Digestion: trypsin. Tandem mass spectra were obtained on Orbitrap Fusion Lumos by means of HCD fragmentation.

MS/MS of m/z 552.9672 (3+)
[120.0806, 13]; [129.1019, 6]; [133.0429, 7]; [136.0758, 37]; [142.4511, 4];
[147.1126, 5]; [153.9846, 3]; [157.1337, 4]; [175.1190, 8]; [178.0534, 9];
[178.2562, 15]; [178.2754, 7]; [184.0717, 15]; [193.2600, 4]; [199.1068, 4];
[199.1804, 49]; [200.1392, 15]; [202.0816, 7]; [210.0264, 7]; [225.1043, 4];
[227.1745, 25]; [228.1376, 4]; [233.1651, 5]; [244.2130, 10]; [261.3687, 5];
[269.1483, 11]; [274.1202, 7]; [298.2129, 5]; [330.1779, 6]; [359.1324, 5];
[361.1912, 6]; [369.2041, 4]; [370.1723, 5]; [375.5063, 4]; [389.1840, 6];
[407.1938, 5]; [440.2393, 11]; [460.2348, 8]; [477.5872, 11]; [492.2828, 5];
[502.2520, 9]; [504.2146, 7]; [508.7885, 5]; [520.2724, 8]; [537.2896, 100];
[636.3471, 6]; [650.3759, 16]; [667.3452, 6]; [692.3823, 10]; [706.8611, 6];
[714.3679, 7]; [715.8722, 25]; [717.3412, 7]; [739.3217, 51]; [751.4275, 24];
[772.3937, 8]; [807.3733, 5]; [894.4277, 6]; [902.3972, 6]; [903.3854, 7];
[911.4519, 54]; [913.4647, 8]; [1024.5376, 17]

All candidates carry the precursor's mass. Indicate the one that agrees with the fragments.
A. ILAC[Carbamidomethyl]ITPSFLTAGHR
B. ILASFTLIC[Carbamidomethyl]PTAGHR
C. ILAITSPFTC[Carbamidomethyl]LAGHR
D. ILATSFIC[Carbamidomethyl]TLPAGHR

D, sequence ILATSFIC[Carbamidomethyl]TLPAGHR. b and y ions matched: 7 for A, 9 for B, 7 for C and 13 for D.

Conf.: 99%
Labelled peaks: 120.08 is F immonium, 133.04 is C(cam) immonium, 175.12 is y1, 199.18 is a2, 227.17 is b2, 269.15 is y5++, 274.12 is internal IC[Carbamidomethyl], 298.21 is b3, 369.20 is y3, 407.19 is internal ATSF, 440.24 is y4, 520.27 is y5-NH3, 537.29 is y5, 650.38 is y6, 706.86 is y13-H2O++, 715.87 is y13++, 751.43 is y7, 772.39 is y14++, 894.43 is y8-NH3, 911.45 is y8, 1024.54 is y9